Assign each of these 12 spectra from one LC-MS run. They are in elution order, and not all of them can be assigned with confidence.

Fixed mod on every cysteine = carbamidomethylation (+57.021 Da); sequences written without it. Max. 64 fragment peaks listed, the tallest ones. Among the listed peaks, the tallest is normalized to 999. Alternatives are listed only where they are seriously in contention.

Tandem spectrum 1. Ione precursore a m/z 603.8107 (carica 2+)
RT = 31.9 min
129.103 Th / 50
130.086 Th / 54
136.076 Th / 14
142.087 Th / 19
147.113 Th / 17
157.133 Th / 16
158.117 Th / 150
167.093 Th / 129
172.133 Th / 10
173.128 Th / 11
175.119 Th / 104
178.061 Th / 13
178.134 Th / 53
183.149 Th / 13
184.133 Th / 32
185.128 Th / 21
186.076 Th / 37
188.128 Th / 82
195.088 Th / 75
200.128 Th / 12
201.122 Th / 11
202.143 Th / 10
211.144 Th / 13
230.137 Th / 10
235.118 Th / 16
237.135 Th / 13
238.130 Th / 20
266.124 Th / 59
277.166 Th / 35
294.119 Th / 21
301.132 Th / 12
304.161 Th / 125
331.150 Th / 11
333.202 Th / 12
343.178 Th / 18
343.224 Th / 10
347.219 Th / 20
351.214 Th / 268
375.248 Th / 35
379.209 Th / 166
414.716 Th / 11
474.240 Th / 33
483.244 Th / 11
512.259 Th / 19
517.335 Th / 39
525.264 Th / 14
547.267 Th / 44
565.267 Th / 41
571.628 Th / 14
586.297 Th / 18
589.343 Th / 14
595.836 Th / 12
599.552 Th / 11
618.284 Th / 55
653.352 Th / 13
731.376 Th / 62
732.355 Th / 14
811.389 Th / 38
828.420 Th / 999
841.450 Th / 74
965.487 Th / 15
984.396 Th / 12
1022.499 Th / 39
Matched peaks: 175.119 y1+, 304.161 y2+, 618.284 y5+, 731.376 y6+, 828.420 y7+, 414.716 y7++, 965.487 y8+, 483.244 y8++, 1022.499 y9+, 547.267 y10++, 185.128 b2+, 379.209 b4+, 589.343 b6+, 301.132 y5-NH3++, 811.389 y7-NH3+, 474.240 y8-H2O++, 157.133 a2+, 351.214 a4+, 167.093 int GH-CO, 183.149 int PL-CO, 195.088 int GH, 211.144 int PL, 235.118 int HP, 266.124 int AGH, 525.264 int PLAQN[Deamidated]
Sequence: IAGHPLAQN[Deamidated]ER [85%] / IAGHPLAQ[Deamidated]NER [10%]
Localization is not certain.
Mass error: -7.0 ppm
Intensity explained: 69%
Backbone bonds with an ion: 8 of 10
Species: Homo sapiens

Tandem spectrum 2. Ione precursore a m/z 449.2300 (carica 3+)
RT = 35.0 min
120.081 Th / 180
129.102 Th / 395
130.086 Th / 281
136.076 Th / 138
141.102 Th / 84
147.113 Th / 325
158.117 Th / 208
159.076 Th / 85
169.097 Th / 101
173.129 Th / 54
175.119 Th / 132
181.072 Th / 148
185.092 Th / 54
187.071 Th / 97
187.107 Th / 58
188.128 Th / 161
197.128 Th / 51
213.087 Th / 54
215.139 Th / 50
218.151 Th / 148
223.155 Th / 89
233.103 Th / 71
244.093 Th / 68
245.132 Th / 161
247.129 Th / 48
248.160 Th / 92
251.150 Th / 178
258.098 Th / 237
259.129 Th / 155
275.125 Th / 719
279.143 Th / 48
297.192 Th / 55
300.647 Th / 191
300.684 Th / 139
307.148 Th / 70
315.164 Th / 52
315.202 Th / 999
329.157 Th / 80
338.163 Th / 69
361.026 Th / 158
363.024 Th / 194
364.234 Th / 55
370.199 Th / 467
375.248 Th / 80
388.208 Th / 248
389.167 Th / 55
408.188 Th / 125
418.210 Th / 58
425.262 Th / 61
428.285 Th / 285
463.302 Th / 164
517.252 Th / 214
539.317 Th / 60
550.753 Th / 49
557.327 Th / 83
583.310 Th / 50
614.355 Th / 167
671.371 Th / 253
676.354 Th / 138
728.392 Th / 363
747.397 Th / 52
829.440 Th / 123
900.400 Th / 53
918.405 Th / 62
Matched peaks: 147.113 y1+, 218.151 y2+, 315.202 y3+, 428.285 y4+, 557.327 y5+, 614.355 y6+, 671.371 y7+, 728.392 y8+, 829.440 y9+, 275.125 b2+, 388.208 b3+, 517.252 b4+, 259.129 b4++, 338.163 b6++, 918.405 b9+, 129.102 y1-H2O+, 130.086 y1-NH3+, 297.192 y3-H2O+, 370.199 b3-H2O+, 300.647 b5-H2O++, 329.157 b6-H2O++, 900.400 b9-H2O+, 247.129 a2+, 141.102 int PA-CO, 159.076 int TG, 169.097 int PA, 187.071 int GQ[Deamidated], 223.155 int HI-CO, 244.093 int GGQ[Deamidated], 251.150 int HI
Sequence: HHIETGGGQ[Deamidated]LPAK [99%]
Mass error: -7.7 ppm
Intensity explained: 65%
Backbone bonds with an ion: 11 of 12
Species: Homo sapiens

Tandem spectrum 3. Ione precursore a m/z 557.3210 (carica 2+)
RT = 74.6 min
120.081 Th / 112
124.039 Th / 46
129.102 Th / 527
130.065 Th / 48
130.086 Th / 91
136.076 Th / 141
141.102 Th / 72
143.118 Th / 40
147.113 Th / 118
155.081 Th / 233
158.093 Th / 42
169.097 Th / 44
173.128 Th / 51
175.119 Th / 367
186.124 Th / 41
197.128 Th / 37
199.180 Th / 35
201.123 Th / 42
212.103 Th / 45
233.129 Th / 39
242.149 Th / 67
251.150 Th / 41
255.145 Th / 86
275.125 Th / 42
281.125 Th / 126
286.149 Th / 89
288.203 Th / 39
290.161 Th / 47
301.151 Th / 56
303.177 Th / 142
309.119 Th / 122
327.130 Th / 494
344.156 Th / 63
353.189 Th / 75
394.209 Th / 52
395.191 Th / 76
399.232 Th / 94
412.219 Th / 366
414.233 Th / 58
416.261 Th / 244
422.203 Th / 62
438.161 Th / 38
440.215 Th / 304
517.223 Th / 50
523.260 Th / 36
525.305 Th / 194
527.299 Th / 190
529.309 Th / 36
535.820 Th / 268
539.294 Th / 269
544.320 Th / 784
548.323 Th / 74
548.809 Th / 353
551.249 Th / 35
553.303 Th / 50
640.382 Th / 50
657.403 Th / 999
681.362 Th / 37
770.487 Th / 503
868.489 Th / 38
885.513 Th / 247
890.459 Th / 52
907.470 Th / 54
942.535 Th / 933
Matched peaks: 175.119 y1+, 303.177 y2+, 416.261 y3+, 544.320 y4+, 657.403 y5+, 770.487 y6+, 885.513 y7+, 942.535 y8+, 344.156 b3+, 158.093 y1-NH3+, 286.149 y2-NH3+, 399.232 y3-NH3+, 640.382 y5-NH3+, 868.489 y7-NH3+, 212.103 b2-NH3+, 327.130 b3-NH3+, 440.215 b4-NH3+, 553.303 b5-NH3+, 681.362 b6-NH3+, 548.809 precursor-NH3++, 242.149 int IQ
Sequence: [Carbamyl]-KGDIIQLQR [99%]
Mass error: -2.5 ppm
Intensity explained: 58%
Backbone bonds with an ion: 8 of 8
Species: Homo sapiens

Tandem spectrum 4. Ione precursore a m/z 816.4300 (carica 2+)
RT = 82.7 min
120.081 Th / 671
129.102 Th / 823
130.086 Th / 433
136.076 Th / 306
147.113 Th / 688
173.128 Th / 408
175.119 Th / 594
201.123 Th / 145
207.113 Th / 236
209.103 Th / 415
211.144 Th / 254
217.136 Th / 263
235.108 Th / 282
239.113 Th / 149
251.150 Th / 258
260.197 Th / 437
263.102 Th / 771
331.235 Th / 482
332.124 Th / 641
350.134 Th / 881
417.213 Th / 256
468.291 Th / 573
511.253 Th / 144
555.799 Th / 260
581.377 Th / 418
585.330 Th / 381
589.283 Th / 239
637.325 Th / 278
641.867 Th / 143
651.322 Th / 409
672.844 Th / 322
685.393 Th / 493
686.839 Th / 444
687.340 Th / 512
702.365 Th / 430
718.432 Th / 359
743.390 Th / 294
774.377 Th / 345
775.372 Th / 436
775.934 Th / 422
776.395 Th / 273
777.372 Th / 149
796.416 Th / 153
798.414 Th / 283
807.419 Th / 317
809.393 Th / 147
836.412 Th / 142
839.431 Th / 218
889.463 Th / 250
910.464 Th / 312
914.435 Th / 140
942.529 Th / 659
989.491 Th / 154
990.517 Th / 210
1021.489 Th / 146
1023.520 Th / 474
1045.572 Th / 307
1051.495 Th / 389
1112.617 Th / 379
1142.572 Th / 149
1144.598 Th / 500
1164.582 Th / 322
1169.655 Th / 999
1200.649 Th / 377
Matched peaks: 147.113 y1+, 260.197 y2+, 331.235 y3+, 468.291 y4+, 581.377 y5+, 718.432 y6+, 942.529 y8+, 1112.617 y10+, 1169.655 y11+, 585.330 y11++, 641.867 y12++, 685.393 y13++, 263.102 b2+, 350.134 b3+, 777.372 b8+, 914.435 b9+, 1051.495 b10+, 1164.582 b11+, 651.322 b12++, 686.839 b13++, 743.390 b14++, 129.102 y1-H2O+, 130.086 y1-NH3+, 332.124 b3-H2O+, 235.108 a2+, 807.419 precursor-H2O++, 173.128 int SI-CO, 201.123 int SI, 209.103 int HA, 251.150 int HI, 120.081 imm F, 687.340 b13++ iso1
Sequence: FDSIGGLSHHIHALK [99%]
Mass error: -7.7 ppm
Intensity explained: 62%
Backbone bonds with an ion: 12 of 14
Species: Homo sapiens

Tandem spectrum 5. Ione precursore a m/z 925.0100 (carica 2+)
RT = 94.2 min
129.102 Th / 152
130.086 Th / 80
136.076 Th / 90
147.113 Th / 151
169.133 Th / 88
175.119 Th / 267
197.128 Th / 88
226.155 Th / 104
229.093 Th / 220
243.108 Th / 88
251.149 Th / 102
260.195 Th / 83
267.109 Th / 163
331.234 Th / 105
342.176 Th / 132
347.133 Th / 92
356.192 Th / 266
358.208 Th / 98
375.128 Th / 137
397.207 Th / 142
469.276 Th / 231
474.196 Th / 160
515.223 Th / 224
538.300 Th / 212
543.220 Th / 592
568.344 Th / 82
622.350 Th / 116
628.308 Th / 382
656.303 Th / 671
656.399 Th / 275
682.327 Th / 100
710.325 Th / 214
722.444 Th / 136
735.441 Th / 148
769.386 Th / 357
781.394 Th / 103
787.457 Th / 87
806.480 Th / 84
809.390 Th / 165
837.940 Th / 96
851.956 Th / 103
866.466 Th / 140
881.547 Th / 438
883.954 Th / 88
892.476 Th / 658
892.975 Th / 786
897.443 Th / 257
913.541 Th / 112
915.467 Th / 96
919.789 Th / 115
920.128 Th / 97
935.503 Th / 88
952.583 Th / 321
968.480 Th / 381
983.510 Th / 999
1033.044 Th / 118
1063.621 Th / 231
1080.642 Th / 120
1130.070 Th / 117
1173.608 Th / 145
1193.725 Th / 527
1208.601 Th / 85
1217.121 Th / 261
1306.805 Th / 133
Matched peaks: 147.113 y1+, 260.195 y2+, 331.234 y3+, 656.399 y6+, 881.547 y8+, 952.583 y9+, 1080.642 y10+, 1193.725 y11+, 1306.805 y12+, 722.444 y13++, 543.220 b4+, 656.303 b5+, 769.386 b6+, 897.443 b7+, 968.480 b8+, 851.956 b15++, 129.102 y1-H2O+, 130.086 y1-NH3+, 1063.621 y10-NH3+, 515.223 a4+, 628.308 a5+, 397.207 int PVEA
Sequence: FQ[Deamidated]EHIIQAPKPVEAIK [99%]
Mass error: -4.9 ppm
Intensity explained: 43%
Backbone bonds with an ion: 10 of 15
Species: Homo sapiens

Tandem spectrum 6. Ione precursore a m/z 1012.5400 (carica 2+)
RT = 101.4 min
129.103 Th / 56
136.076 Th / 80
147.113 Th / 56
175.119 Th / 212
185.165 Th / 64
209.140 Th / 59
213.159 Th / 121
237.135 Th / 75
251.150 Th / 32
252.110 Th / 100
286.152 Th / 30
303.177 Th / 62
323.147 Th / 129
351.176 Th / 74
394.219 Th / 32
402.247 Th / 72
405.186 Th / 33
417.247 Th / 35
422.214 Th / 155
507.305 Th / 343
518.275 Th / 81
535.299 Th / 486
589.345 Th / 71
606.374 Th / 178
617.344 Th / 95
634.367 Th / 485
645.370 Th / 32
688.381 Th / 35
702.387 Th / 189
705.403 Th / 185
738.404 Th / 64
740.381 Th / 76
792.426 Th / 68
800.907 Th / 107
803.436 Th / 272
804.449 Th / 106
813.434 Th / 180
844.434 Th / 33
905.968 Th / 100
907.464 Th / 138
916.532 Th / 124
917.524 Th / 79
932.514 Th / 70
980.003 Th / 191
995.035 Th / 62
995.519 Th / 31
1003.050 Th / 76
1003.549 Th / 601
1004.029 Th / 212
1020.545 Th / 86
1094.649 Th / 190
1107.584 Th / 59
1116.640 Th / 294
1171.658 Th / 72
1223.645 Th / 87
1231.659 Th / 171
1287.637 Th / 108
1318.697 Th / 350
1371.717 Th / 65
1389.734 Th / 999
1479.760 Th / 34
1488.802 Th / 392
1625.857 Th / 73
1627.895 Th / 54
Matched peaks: 175.119 y1+, 303.177 y2+, 402.247 y3+, 645.370 y6+, 702.387 y7+, 803.436 y8+, 1003.549 y10+, 1116.640 y11+, 1231.659 y12+, 1318.697 y13+, 1389.734 y14+, 1488.802 y15+, 1625.857 y16+, 813.434 y16++, 905.968 y18++, 213.159 b2+, 535.299 b5+, 634.367 b6+, 705.403 b7+, 907.464 b9+, 1020.545 b10+, 1107.584 b11+, 286.152 y2-NH3+, 1371.717 y14-H2O+, 518.275 b5-NH3+, 617.344 b6-NH3+, 688.381 b7-NH3+, 185.165 a2+, 507.305 a5+, 606.374 a6+, 1003.050 precursor-H2O++, 209.140 int HV-CO, 237.135 int HV, 252.110 int NH, 323.147 int ANH, 351.176 int NHV, 422.214 int VANH
Sequence: LVANHVASDISLTGGSVVQR with an M+1 precursor [90%]
Intensity explained: 77%
Backbone bonds with an ion: 15 of 19
Species: Homo sapiens

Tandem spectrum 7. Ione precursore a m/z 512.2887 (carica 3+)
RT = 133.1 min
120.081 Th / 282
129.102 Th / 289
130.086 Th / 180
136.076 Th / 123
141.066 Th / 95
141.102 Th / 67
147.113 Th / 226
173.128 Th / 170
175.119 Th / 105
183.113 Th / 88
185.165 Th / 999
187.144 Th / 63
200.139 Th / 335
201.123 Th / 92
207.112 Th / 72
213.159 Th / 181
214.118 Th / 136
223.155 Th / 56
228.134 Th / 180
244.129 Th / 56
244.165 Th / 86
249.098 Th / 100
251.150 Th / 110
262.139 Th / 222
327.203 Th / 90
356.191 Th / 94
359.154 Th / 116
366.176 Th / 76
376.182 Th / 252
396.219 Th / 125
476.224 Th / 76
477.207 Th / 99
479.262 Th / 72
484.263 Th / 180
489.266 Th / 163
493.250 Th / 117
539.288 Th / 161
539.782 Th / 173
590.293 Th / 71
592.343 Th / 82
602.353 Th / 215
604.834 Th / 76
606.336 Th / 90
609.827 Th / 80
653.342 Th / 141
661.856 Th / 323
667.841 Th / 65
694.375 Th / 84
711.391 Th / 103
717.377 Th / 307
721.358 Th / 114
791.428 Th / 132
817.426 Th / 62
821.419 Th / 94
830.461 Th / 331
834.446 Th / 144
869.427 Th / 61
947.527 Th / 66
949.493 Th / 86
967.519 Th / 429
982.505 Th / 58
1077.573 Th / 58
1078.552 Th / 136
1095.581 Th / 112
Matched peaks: 147.113 y1+, 262.139 y2+, 376.182 y3+, 489.266 y4+, 602.353 y5+, 717.377 y6+, 830.461 y7+, 967.519 y8+, 484.263 y8++, 1095.581 y9+, 604.834 y10++, 661.856 y11++, 711.391 y12++, 213.159 b2+, 327.203 b3+, 129.102 y1-H2O+, 130.086 y1-NH3+, 244.129 y2-H2O+, 359.154 y3-NH3+, 1077.573 y9-H2O+, 1078.552 y9-NH3+, 539.288 y9-H2O++, 539.782 y9-NH3++, 653.342 y11-NH3++, 185.165 a2+, 200.139 int NL-CO, 214.118 int VN, 223.155 int HL-CO, 228.134 int NL, 251.150 int HL, 356.191 int NLQ, 366.176 int HLD, 479.262 int HLDL, 493.250 int NLQH
Sequence: LVNLQHLDLLNN[Deamidated]K [95%]
Mass error: -4.7 ppm
Intensity explained: 70%
Backbone bonds with an ion: 12 of 12
Species: Homo sapiens

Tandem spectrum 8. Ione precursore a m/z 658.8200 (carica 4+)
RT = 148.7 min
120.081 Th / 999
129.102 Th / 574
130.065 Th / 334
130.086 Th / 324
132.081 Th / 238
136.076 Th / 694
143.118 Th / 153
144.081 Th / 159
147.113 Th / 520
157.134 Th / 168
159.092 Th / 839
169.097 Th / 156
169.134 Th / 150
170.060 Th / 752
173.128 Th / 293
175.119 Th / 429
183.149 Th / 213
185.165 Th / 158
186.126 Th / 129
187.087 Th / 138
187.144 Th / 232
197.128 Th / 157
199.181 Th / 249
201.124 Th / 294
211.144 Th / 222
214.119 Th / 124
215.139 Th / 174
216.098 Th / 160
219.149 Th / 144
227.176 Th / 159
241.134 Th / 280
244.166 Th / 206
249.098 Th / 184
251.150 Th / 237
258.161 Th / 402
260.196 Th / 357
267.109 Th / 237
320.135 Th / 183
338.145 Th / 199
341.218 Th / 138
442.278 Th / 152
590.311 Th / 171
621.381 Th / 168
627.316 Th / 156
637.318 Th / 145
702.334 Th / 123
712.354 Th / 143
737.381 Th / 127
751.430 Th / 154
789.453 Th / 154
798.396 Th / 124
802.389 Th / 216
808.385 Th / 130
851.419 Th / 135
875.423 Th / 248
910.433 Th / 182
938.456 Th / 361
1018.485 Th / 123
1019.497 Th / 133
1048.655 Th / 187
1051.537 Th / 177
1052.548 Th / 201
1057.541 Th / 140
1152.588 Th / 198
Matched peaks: 147.113 y1+, 260.196 y2+, 590.311 y5+, 737.381 y6+, 851.419 y7+, 938.456 y8+, 1051.537 y9+, 1152.588 y10+, 802.389 y14++, 910.433 y16++, 129.102 y1-H2O+, 130.086 y1-NH3+, 258.161 a2+, 120.081 imm F, 136.076 imm Y, 159.092 imm W, 1052.548 y9+ iso1
Sequence: WVNYHLTN[Deamidated]AGWHTISNFSQDIK [65%] / WVNYHLTNAGWHTISNFSQDIK with an M+1 precursor [15%] / WVN[Deamidated]YHLTNAGWHTISNFSQDIK [10%]
Species: Homo sapiens

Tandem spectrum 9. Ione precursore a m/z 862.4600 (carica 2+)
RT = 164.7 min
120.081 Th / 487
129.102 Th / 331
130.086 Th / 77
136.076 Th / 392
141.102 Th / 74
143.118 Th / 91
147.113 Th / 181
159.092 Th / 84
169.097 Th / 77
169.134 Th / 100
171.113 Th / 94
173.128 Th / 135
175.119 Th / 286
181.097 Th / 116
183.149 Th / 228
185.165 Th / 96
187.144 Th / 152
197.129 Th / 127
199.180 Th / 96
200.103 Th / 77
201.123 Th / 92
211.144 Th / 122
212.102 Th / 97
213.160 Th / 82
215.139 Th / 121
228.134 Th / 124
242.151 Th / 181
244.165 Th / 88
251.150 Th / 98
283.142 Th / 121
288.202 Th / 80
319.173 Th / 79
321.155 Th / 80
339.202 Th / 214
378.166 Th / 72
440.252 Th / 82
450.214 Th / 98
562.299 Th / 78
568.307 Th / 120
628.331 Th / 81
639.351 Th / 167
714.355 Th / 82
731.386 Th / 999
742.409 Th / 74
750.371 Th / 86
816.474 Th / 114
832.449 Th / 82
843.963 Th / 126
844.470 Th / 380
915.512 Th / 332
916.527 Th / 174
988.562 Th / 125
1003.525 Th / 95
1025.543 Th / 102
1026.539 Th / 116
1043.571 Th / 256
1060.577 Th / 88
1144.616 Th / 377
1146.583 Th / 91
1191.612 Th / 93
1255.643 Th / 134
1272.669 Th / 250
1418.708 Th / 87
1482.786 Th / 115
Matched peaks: 175.119 y1+, 319.173 y3+, 450.214 y4+, 731.386 y7+, 844.470 y8+, 915.512 y9+, 1043.571 y10+, 1144.616 y11+, 1272.669 y12+, 714.355 y7-NH3+, 1025.543 y10-H2O+, 1026.539 y10-NH3+, 1255.643 y12-NH3+, 628.331 y12-NH3++, 321.155 b3-H2O+, 562.299 b5-H2O+, 339.202 int PIQ, 440.252 int TPIQ, 568.307 int PIQTQ, 639.351 int PIQTQA
Sequence: [Carbamyl]-PTPIQTQAIPAIMSGR [99%]
Mass error: -1.9 ppm
Intensity explained: 43%
Backbone bonds with an ion: 9 of 15
Species: Homo sapiens

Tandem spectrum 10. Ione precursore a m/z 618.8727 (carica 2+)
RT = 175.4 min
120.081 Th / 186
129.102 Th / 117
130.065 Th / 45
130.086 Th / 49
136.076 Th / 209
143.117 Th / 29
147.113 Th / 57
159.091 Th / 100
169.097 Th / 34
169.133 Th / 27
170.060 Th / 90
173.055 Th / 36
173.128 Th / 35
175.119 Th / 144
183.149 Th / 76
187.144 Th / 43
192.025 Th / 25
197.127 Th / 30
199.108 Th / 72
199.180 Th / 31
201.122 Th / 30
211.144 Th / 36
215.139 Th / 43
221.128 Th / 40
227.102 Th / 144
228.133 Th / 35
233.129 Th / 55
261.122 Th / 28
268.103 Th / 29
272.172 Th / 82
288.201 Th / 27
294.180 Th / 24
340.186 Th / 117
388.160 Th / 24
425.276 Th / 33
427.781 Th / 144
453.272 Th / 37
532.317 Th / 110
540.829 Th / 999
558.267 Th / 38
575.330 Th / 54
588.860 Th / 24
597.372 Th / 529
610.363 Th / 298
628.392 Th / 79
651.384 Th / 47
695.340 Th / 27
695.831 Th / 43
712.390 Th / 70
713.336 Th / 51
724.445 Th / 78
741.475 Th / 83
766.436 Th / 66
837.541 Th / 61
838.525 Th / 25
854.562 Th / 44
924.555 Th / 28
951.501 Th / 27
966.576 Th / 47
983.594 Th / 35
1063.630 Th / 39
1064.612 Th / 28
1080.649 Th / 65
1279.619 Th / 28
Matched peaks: 175.119 y1+, 272.172 y2+, 628.392 y5+, 741.475 y6+, 854.562 y7+, 427.781 y7++, 983.594 y8+, 1080.649 y9+, 540.829 y9++, 724.445 y6-NH3+, 837.541 y7-NH3+, 966.576 y8-NH3+, 1063.630 y9-NH3+, 532.317 y9-NH3++, 129.102 a1+, 610.363 precursor-NH3++, 173.128 int LS-CO, 199.108 int PE-CO, 201.122 int LS, 227.102 int PE, 340.186 int PEL, 453.272 int PELL
Sequence: [Carbamyl]-IPELLSLRPR [99%]
Mass error: -3.4 ppm
Intensity explained: 53%
Backbone bonds with an ion: 7 of 9
Species: Homo sapiens

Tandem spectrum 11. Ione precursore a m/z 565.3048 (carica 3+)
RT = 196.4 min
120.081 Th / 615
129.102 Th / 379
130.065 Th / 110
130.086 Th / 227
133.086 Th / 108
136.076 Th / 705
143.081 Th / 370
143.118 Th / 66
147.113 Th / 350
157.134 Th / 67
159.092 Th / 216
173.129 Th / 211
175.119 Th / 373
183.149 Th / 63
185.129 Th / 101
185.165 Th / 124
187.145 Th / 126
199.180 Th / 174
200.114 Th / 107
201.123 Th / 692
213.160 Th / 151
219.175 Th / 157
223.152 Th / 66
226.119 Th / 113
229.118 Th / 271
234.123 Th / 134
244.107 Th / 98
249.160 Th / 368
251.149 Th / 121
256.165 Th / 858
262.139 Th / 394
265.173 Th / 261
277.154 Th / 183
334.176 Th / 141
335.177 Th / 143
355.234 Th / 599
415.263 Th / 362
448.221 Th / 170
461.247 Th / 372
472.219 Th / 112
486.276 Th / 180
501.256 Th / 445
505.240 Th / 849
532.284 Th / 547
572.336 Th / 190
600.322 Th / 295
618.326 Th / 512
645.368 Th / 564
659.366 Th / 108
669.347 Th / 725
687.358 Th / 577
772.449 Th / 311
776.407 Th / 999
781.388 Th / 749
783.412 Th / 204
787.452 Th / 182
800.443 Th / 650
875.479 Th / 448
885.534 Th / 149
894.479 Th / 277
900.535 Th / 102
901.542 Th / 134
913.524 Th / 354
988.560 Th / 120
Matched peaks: 147.113 y1+, 262.139 y2+, 448.221 y3+, 505.240 y4+, 618.326 y5+, 781.388 y6+, 894.479 y7+, 200.114 b1+, 501.256 b4+, 600.322 b5+, 687.358 b6+, 800.443 b7+, 913.524 b8+, 129.102 y1-H2O+, 130.086 y1-NH3+, 669.347 b6-H2O+, 335.177 b6-H2O++, 783.412 b7-NH3+, 659.366 a6+, 772.449 a7+, 885.534 a8+, 173.129 int SL-CO, 201.123 int SL, 244.107 int GW, 249.160 int LY-CO, 277.154 int LY, 334.176 int YIG, 472.219 int IGWD, 120.081 imm F, 136.076 imm Y, 159.092 imm W
Sequence: [Carbamyl]-RPFGVSLLYIGWDK [99%]
Mass error: -3.7 ppm
Intensity explained: 57%
Backbone bonds with an ion: 11 of 13
Species: Homo sapiens

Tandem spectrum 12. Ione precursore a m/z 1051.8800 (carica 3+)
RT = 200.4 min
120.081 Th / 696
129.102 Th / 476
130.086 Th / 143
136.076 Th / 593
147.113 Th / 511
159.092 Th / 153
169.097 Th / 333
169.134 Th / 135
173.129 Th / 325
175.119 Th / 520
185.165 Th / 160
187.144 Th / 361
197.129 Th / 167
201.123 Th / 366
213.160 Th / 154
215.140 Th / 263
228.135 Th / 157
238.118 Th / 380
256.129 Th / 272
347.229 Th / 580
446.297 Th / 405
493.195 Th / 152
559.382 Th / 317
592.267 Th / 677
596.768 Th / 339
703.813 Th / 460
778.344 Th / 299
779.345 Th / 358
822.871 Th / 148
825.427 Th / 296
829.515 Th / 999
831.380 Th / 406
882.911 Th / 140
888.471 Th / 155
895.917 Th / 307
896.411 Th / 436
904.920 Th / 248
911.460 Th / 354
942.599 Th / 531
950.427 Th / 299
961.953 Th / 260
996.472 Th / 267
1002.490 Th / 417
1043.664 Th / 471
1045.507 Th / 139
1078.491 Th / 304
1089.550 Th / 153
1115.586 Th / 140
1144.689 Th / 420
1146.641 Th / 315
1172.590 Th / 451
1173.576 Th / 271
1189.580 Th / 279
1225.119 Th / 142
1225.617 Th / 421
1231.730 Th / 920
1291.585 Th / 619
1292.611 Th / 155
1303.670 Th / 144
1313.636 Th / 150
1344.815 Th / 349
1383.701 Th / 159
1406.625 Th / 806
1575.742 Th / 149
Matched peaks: 147.113 y1+, 347.229 y3+, 446.297 y4+, 559.382 y5+, 829.515 y8+, 942.599 y9+, 1043.664 y10+, 1144.689 y11+, 1231.730 y12+, 1344.815 y13+, 493.195 b4+, 592.267 b5+, 778.344 b6+, 950.427 b8+, 1078.491 b9+, 596.768 b10++, 1291.585 b11+, 1406.625 b12+, 703.813 b12++, 831.380 b15++, 904.920 b16++, 129.102 y1-H2O+, 130.086 y1-NH3+, 215.140 y4-NH3++, 779.345 b14-NH3++, 822.871 b15-NH3++, 895.917 b16-H2O++, 896.411 b16-NH3++, 996.472 b18-NH3++, 169.097 int PA, 173.129 int LS-CO, 185.165 int VL-CO, 201.123 int LS, 213.160 int VL, 238.118 int PAS-H2O, 256.129 int PAS, 120.081 imm F, 159.092 imm W
Sequence: MSHHVWTAQNVDPASFLSTTLGNVLVTVK with an M+1 precursor [90%]
Intensity explained: 70%
Backbone bonds with an ion: 19 of 28
Species: Homo sapiens

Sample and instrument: organism=Homo sapiens. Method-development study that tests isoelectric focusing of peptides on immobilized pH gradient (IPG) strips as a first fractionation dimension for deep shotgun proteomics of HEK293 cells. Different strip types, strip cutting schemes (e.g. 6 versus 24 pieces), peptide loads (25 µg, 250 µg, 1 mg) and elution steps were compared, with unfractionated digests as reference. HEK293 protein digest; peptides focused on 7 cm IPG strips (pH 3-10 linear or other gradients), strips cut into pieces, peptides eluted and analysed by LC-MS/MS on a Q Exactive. The enzyme used for digestion was trypsin. Spectra were acquired by HCD fragmentation.